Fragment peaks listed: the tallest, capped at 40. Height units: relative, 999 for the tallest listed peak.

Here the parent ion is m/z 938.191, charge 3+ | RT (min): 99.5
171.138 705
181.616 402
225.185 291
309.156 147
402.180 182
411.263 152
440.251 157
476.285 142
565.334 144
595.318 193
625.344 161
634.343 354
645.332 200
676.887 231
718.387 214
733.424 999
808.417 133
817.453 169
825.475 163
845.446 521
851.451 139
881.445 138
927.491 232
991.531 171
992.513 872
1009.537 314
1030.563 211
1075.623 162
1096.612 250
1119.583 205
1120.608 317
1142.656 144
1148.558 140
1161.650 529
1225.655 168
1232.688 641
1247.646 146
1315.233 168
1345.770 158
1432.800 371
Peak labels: y6 at 733.424; y10 at 1161.650; y11 +A at 1232.688; y12 +L at 1345.770; y13 +S at 1432.800; b6 at 645.332; b8 +SL at 845.446; b9 +F at 992.513; b10 +K at 1120.608; b11++ +F at 634.343; b17++ at 927.491; y19-H2O++ at 1075.623; b15-H2O++ at 817.453; internal LPQT at 440.251; internal SLFK at 476.285
Top candidate: NTSRSVSLFKFISLASDLLPQTLFK
Certainty: fairly high, 90%
Explained intensity: 52% | Bonds covered: 11 of 24 | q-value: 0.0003 | From protein: Nuclear pore complex protein Nup205 (Nup205, Q8IQV9) | Position in protein: 497-521 | Order not fixed by the main ion series: N1-V6, S7-L8, S16-D17, P20-K25

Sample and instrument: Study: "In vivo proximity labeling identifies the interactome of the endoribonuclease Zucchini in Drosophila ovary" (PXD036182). The sample was prepared from Drosophila melanogaster. Recorded for this sample: material: ovary; genotype: transgenic Zucchini-TurboID; treatment: bait: Zucchini-TurboID; extract: streptavidin-enriched biotinylated peptides. Peptides were generated by digestion with trypsin. These are HCD spectra acquired on Orbitrap Eclipse.